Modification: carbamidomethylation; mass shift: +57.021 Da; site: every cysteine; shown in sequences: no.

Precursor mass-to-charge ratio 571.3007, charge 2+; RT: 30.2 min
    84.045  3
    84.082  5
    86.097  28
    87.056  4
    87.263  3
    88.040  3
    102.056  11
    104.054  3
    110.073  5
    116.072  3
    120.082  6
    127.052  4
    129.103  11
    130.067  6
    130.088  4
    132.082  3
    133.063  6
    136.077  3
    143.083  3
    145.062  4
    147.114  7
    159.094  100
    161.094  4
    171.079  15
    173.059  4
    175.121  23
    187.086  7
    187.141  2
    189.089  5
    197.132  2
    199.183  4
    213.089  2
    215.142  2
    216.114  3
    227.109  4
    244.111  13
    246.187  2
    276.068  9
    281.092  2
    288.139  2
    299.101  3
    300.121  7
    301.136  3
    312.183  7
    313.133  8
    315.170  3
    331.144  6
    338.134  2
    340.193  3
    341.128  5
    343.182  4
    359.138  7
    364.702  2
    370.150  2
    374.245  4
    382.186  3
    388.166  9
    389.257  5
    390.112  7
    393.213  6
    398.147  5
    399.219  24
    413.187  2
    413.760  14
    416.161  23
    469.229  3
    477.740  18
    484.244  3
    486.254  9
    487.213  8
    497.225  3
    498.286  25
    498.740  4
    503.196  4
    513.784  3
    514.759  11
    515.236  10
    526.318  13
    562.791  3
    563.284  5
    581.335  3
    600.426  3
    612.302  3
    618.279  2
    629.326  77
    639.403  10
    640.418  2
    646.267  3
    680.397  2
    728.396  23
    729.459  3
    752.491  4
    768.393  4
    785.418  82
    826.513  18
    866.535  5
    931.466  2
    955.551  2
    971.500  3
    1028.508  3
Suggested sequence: DCNLLHTLR (very likely, 90%)
Modified residues: only the fixed ones; Chemical formula: C47H80N16O15S; Monoisotopic mass: 1140.5710 Da; Precursor error: +13.9 ppm; Organism: Homo sapiens; Order not shown by the fragments: T7-L8
Matched peaks: 175.121 -> y1, 389.257 -> y3, 526.318 -> y4, 639.403 -> y5, 752.491 -> y6, 866.535 -> y7, 513.784 -> y8++, 276.068 -> b2, 390.112 -> b3, 503.196 -> b4, 484.244 -> b8++, 88.040 -> a1, 562.791 -> precursor-NH3++, 86.097 -> L/I immonium, 87.056 -> N immonium, 110.073 -> H immonium

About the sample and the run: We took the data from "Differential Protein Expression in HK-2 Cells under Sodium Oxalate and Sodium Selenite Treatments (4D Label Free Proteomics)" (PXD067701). The sample derives from Homo sapiens. The protein sample was treated with trypsin for digestion. Acquisition: HCD on Q Exactive.